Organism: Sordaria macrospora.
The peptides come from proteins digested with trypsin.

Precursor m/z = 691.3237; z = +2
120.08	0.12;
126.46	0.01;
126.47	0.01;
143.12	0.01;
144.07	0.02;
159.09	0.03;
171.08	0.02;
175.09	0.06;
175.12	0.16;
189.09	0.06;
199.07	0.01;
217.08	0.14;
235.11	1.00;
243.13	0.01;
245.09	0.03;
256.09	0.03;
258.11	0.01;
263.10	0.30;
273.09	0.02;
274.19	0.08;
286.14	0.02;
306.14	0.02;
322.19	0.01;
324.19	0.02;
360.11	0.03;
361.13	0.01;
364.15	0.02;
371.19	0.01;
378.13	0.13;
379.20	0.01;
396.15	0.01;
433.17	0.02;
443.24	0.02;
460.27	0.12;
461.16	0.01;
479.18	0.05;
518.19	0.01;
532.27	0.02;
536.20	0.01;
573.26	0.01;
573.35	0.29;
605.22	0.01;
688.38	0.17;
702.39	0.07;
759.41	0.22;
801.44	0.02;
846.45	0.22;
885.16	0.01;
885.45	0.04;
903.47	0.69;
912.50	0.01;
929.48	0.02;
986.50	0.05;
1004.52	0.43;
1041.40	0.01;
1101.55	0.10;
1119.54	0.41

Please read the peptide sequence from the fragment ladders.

With a charge of 2+, the precursor at m/z 691.3237 amounts to 1380.633 Da as a neutral molecule.

y series, read from the C-terminus, beginning at water plus a proton (19.018):
y1 175.12: +156.10 = R
y2 274.19: +99.07 = V
y3 460.27: +186.08 = W
y4 573.35: +113.08 = L/I
y5 688.38: +115.03 = D
y6 759.41: +71.03 = A
y7 846.45: +87.04 = S
y8 903.47: +57.02 = G
y9 1004.52: +101.05 = T
y10 1119.54: +115.02 = D
From the final y ion to the full peptide (MH+): 262.10 = tentatively D + F, or M + M, order unknown

The b ions, taken from the N-terminus, build up from a proton (1.007):
b2 263.10: +262.09 = tentatively D + F, or M + M, order unknown
b3 378.13: +115.03 = D
b4 479.18: +101.05 = T
b5 536.20: +57.02 = G

Putting the steps together: {262.09}DTGSADLWVR. This is not a full sequence. Any L could be I.

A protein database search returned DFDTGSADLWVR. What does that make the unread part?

Gap 262.09 -> DF (262.095)
The whole peptide comes to 1380.631 Da, against 1380.633 measured.

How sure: 99%
Assignments:
- 235.11: a2
- 903.47: y8
- 1004.52: y9
- 1119.54: y10
- 263.10: b2
- 573.35: y4
- 759.41: y6
- 846.45: y7
- 688.38: y5
- 175.12: y1
- 217.08: internal DT
- 378.13: b3
- 460.27: y3
- 120.08: imm. F
- 274.19: y2
- 189.09: internal DT-CO
- 479.18: b4
- 986.50: y9-H2O
- 885.45: y8-H2O
- 245.09: b2-H2O
- 159.09: imm. W
- 360.11: b3-H2O
- 443.24: y3-NH3
- 364.15: internal FDT
- 605.22: b6-H2O
- 518.19: b5-H2O
- 536.20: b5
- 461.16: b4-H2O
- 361.13: internal DTGS
- 199.07: internal DT-H2O